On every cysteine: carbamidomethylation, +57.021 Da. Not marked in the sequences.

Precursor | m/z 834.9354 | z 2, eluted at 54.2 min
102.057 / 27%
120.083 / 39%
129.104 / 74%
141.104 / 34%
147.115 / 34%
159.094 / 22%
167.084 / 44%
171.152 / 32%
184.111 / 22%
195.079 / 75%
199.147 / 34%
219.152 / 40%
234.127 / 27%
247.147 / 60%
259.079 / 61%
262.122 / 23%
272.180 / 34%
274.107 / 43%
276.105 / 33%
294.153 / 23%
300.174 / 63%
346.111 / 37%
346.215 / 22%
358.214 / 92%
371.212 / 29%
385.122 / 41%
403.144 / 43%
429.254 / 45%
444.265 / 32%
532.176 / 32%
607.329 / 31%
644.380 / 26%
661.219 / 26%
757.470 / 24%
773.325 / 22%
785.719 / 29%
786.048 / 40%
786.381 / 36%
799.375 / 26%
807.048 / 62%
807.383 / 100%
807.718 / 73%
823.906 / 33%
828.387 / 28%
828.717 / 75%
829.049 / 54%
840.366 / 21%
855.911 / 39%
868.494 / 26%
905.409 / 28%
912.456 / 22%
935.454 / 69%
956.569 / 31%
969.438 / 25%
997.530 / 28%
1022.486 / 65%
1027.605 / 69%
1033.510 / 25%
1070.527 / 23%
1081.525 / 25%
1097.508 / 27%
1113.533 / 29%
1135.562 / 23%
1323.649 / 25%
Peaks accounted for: 147.115 (y1 +K) | 935.454 (y8) | 1022.486 (y9 +S) | 1135.562 (y10 +I) | 1323.649 (y12 +TS) | 247.147 (b2 +FV) | 346.215 (b3 +V) | 129.104 (y1-H2O) | 429.254 (b4-H2O) | 219.152 (a2) | 120.083 (immonium F)
Peptide call: FVVTSISPMFNGNQK
Match confidence: 0.90
Modified residues: none; Molecular formula: C75H117N19O22S; Calculated monoisotopic mass: 1667.8341 Da; Mass error: +13.2 ppm; Share of listed intensity explained: 20%; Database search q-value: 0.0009; Neutral mass: 1667.856 Da

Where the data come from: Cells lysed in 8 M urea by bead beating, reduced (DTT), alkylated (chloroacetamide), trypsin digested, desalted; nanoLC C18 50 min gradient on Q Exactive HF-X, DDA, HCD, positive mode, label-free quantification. Proteolytic enzyme: trypsin. Note that the data were acquired on Q Exactive HF-X with HCD fragmentation.